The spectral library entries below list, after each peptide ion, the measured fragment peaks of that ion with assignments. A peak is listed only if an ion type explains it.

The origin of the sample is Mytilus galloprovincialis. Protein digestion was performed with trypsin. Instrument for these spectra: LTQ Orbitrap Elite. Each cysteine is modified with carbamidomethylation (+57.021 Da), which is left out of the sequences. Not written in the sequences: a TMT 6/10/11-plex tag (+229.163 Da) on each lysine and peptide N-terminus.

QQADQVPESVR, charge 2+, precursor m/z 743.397
175.119 59 y1
199.108 16 internal-PE-28
227.103 27 internal-PE
230.170 77 tag ion
257.161 13 y2-17
296.124 14 internal-PES-18
314.135 30 internal-PES
330.234 32 a1
358.229 48 b1
361.219 35 y3
413.203 13 internal-VPES
486.287 40 b2
557.323 17 b3
570.288 33 y5-17
587.313 45 y5
672.351 100 b4
686.379 10 y6
772.412 30 a5
797.413 13 y7-17
800.410 95 b5
814.439 73 y7
871.478 12 a6
899.475 24 b6
929.467 10 y8
1000.505 28 y9
1128.554 21 y10
Probability correct: 0.99

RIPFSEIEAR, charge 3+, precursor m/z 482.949
102.056 22 E immonium
120.081 20 F immonium
158.093 28 y1-17
175.120 83 y1
217.083 17 internal-SE
229.131 25 y2-17
230.172 49 tag ion
246.158 96 y2
375.201 27 y3
386.275 67 b1
471.363 18 a2
488.285 46 y4
617.329 25 y5
704.362 80 y6
830.513 15 b5
851.430 38 y7
931.560 81 a6
948.485 54 y8
959.558 100 b6
1201.687 18 b8
Probability correct: 0.99

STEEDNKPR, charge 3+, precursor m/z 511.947
158.092 11 y1-17
175.119 23 y1
230.170 100 tag ion
255.145 30 y2-17
272.171 25 y2
317.202 11 b1
418.250 15 b2
519.296 8 a3
547.292 27 b3
676.334 14 b4
743.465 35 y4
791.361 37 b5
905.405 11 b6
1217.623 10 y8
1234.665 18 a7
1262.658 7 b7
Probability correct: 0.99